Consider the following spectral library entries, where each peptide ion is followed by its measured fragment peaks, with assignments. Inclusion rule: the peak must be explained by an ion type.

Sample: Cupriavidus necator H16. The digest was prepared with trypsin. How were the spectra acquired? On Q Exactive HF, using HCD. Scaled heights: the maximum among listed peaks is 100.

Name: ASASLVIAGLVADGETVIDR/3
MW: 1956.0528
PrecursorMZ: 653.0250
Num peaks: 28
159.0765 15 b2+
171.1129 10 int GL
175.1191 38 y1+
185.1649 9 int LV-CO
187.0715 9 int AD
212.1032 13 b3-H2O+
213.1598 9 int LV
242.1500 18 int IAG
290.1460 13 y2+
299.1353 9 b4-H2O+
341.2183 13 int VIAG
403.2299 34 y3+
412.2189 12 b5-H2O+
430.2299 9 b5+
502.2987 22 y4+
511.2878 11 b6-H2O+
529.2996 15 b6+
603.3460 46 y5+
732.3887 15 y6+
752.4308 14 b9-H2O+
770.4413 27 b9+
789.4104 69 y7+
883.5231 13 b10+
904.4375 80 y8+
957.4633 16 y9-H2O+
975.4744 100 y9+
1074.5420 32 y10+
1244.6503 11 y12+
Confidence in the match: 99%

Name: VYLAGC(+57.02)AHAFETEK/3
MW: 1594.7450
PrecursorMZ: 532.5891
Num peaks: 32
110.0716 6 H immonium
120.0810 4 F immonium
129.1024 16 y1-H2O+
130.0864 11 y1-NH3+
133.0431 4 C(cam) immonium
136.0758 100 Y immonium
147.1128 21 y1+
157.1336 10 int LA-CO
185.1286 8 int LA
235.1442 80 a2+
249.1599 14 int YL-CO
258.1451 6 y2-H2O+
263.1392 33 b2+
276.1554 6 y2+
277.1549 7 int YL
289.0965 6 int AGC(+57.02)
376.2229 4 b3+
377.2027 9 y3+
431.2081 5 y7++
506.2460 4 y4+
546.7434 6 y9++
575.2535 28 y10++
610.2775 4 b11++
610.7720 51 y11++
653.3143 9 y5+
667.3143 41 y12++
724.3525 15 y6+
748.8457 8 y13++
861.4100 17 y7+
932.4470 11 y8+
1149.4995 12 y10+
1220.5383 9 y11+
Confidence in the match: 99%

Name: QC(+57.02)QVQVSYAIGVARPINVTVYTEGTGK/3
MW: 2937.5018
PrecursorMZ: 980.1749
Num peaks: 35
204.1345 8 y2+
228.1343 8 int QV
271.0858 6 b2-H2O+
272.0699 22 b2-NH3+
289.0964 38 b2+
305.1821 7 y3+
362.2032 21 y4+
399.1444 9 b3-H2O+
400.1282 67 b3-NH3+
417.1547 20 b3+
491.2461 8 y5+
498.2130 11 b4-H2O+
499.1964 39 b4-NH3+
516.2233 15 b4+
592.2938 13 y6+
626.2710 6 b5-H2O+
627.2554 14 b5-NH3+
726.3243 17 b6-NH3+
755.3567 16 y7+
803.4332 8 y15++
881.4785 31 y17++
938.0211 16 y18++
955.4725 6 y9+
973.5397 23 y19++
974.1716 89 parent-H2O+++
1055.0708 22 y20++
1098.5870 100 y21++
1148.1216 60 y22++
1203.1459 6 y23-H2O++
1203.6409 22 y23-NH3++
1212.1508 77 y23++
1261.6854 33 y24++
1317.2061 9 y25-NH3++
1325.7172 25 y25++
1378.7264 9 y13+
Confidence in the match: 99%